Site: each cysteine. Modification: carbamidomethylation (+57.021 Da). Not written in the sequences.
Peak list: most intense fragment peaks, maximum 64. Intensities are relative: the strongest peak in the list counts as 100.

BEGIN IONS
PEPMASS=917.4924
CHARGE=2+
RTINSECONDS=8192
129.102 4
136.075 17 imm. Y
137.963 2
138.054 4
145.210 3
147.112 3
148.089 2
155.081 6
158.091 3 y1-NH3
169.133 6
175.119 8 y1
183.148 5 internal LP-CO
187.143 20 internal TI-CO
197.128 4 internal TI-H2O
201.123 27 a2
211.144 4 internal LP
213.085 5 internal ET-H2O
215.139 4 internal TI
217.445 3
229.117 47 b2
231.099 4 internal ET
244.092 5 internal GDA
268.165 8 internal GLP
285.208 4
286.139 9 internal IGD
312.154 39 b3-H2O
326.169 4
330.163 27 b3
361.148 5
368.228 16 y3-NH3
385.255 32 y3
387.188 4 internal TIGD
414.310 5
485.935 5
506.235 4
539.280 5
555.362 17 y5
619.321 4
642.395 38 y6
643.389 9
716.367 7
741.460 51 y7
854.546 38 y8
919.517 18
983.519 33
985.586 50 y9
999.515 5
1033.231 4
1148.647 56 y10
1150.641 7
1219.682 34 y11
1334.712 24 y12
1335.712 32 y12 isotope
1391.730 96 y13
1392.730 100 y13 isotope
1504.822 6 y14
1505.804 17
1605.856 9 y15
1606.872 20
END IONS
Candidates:
* VETIGDAYMIVSGLPIR [0.99]
Modified residues: none; Molecular formula: C82H136N20O25S; Share of listed intensity explained: 82%; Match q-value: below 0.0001; Protein: Guanylate cyclase (MEDL_20073, A0A8S3RGD5); Location: 1480-1496; Observed mass: 1832.970 Da

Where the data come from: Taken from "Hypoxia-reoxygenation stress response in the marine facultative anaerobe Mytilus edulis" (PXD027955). Material from Mytilus edulis was analysed. Sample conditions: material: digestive gland mitochondria; extract: phosphoprotein enrichment; treatment: hypoxia-reoxygenation (10 min anoxia, 15 min reoxygenation). Digest: trypsin. These spectra were measured on Q Exactive.